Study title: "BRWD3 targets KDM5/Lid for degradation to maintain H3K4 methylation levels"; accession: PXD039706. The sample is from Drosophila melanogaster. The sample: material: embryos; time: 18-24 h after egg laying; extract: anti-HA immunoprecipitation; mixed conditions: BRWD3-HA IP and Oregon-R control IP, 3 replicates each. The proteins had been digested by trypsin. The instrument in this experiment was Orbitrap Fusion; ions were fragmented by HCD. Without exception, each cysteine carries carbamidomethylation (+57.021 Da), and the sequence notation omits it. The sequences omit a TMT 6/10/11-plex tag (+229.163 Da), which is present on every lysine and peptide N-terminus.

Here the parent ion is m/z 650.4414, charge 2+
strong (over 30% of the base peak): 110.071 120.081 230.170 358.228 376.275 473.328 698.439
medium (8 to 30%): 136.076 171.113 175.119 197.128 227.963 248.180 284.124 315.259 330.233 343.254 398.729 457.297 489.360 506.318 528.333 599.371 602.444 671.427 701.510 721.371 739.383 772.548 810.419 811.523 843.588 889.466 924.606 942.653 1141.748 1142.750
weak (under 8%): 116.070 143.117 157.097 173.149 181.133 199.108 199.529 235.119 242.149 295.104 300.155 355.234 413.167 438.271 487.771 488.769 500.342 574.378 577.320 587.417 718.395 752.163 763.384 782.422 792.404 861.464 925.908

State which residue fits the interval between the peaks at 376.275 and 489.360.
A residue mass of 113.084, that of leucine or isoleucine (L/I), matches the observed gap of 113.085.

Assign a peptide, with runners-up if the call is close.
QVAAVLLK, confident, 99%

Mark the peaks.
230.170 is intact tag, 376.275 is y1, 358.228 is b1, 698.439 is b5, 489.360 is y2, 457.297 is b2, 528.333 is b3, 599.371 is b4, 602.444 is y3, 811.523 is b6, 772.548 is y5, 330.233 is a1, 942.653 is y7, 843.588 is y6, 701.510 is y4, 924.606 is b7, 242.149 is internal-VAA, 355.234 is internal-AAVL, 500.342 is a3

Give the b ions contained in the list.
b1, b2, b3, b4, b5, b6 and b7.